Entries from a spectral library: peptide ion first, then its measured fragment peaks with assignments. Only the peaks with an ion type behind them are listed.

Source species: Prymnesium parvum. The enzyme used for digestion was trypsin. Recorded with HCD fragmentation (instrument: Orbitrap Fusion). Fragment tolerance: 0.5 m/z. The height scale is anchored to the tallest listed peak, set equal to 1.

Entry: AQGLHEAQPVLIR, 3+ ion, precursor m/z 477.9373
157.2 = 0.56 y1-18
175.2 = 0.54 y1
183.1 = 0.28 b2-17
200.1 = 0.35 b2
229.1 = 0.10 a3
288.2 = 0.21 y2
299.3 = 0.16 y5^2
342.2 = 0.17 a4
401.2 = 0.32 y3
500.3 = 0.19 y4
597.4 = 1.00 y5
636.4 = 0.18 b6
707.4 = 0.19 b7
796.6 = 0.16 y7
Match probability: 99%

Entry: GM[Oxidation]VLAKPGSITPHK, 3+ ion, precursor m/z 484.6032
129.1 = 1.00 y1-18
147.1 = 0.13 y1
177.1 = 0.04 a2
188.1 = 0.22 b2-17
205.0 = 0.46 b2
276.1 = 0.06 a3
284.2 = 0.12 y2
304.2 = 0.14 b3
363.2 = 0.07 y3-18
381.2 = 0.30 y3
418.7 = 0.08 y8^2
482.3 = 0.09 y4
574.8 = 0.03 y11^2
624.4 = 0.07 y12^2
739.5 = 0.08 y7
818.5 = 0.11 y8-18
836.5 = 0.54 y8
964.6 = 0.04 y9
Match probability: 99%

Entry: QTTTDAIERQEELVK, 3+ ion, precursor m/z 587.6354
147.1 = 1.00 y1
202.0 = 0.12 a2
212.2 = 0.25 b2-18
230.1 = 0.16 b2
246.1 = 0.40 y2
359.3 = 0.08 y3
488.4 = 0.09 y4
515.8 = 0.21 y8^2
529.2 = 0.11 b5-18
572.3 = 0.28 y9^2
581.7 = 0.63 precursor-18^3
607.8 = 0.59 y10^2
617.4 = 0.11 y5
665.3 = 0.41 y11^2
692.8 = 0.47 b12-18^2
715.9 = 0.33 y12^2
745.3 = 0.12 y6
766.4 = 0.70 y13^2
816.9 = 0.09 y14^2
Match probability: 99%